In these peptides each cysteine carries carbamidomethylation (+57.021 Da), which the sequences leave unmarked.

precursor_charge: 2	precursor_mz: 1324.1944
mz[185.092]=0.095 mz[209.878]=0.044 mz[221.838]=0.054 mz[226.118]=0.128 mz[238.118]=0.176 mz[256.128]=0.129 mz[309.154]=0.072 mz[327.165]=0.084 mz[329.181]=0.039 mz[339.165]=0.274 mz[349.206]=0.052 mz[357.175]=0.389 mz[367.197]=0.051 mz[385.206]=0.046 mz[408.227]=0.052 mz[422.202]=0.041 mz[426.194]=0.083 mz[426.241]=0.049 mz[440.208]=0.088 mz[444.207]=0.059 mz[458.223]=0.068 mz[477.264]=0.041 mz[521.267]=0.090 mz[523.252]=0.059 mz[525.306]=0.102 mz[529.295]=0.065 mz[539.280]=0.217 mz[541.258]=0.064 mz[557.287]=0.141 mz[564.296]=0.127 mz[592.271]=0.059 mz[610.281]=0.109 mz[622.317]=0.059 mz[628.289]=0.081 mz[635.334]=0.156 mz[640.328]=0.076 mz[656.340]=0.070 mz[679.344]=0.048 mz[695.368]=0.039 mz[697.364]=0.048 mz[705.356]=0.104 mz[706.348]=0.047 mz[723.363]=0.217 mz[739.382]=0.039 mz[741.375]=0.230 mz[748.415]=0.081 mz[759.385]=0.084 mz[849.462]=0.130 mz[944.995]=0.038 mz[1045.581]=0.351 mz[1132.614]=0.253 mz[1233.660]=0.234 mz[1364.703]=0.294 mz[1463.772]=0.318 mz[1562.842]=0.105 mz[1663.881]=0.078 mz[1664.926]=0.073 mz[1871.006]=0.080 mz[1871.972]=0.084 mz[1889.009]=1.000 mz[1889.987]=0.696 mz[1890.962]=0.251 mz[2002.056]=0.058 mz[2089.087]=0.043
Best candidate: TTPSATSLPQTVVMTSPVTLASQTTK, probability 0.99
Modifications: none
Formula: C113H195N29O41S
Precursor mass error: -1.6 ppm
Share of listed intensity explained: 63%
Bonds covered: 15 of 25
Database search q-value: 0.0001
Source protein: Cyclic AMP-dependent transcription factor ATF-1 (Atf1, P81269)
Protein's organism: Mus musculus
Order not shown by the fragments: T1-A5, T6-L8, P9-Q10, P17-V18, T24-K26
Fragment assignments: 349.206 (y3), 477.264 (y4), 564.296 (y5), 635.334 (y6), 748.415 (y7), 849.462 (y8), 1045.581 (y10), 1132.614 (y11), 1233.660 (y12), 1364.703 (y13), 1463.772 (y14), 1562.842 (y15), 1663.881 (y16), 1889.009 (y18), 944.995 (y18^2), 458.223 (b5), 759.385 (b8), 1871.972 (y18-NH3), 185.092 (b2-H2O), 440.208 (b5-H2O), 541.258 (b6-H2O), 628.289 (b7-H2O), 741.375 (b8-H2O), 226.118 (internal PQ), 238.118 (internal PSA-H2O), 256.128 (internal PSA), 309.154 (internal PQT-H2O), 327.165 (internal PQT), 329.181 (internal QTV), 357.175 (internal TPSA), 385.206 (internal TSPV), 444.207 (internal PSATS), 557.287 (internal PSATSL), 656.340 (internal PQTVVM)

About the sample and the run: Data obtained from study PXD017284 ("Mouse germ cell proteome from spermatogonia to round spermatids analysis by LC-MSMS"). Derived from Mus musculus. Sample conditions: material: male germ cells; fraction: fraction 5. Cleaved with trypsin. Mass spectrometer: Q Exactive HF. Fragmentation method: HCD.